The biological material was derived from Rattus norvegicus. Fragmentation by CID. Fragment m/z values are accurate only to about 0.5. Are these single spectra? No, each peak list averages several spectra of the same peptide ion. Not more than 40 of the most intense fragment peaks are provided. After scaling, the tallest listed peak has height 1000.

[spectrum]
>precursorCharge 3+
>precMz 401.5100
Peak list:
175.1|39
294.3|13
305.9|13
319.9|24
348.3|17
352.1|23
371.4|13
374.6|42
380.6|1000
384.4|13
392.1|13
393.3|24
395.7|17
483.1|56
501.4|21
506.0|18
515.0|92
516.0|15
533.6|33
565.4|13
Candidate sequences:
1. HRSPC(cam)M(ox)QDR (0.90)
Modifications: carbamidomethylation on C5 and oxidation on M6
Elemental formula: C45H75N19O16S2
Monoisotopic mass: 1201.5081 Da
Matched intensity: 14%
Bonds covered: 4 of 8
Annotated peaks: 175.1 y1, 319.9 b5^2+, 393.3 b6^2+, 515.0 b8^2+, 533.6 y8^2+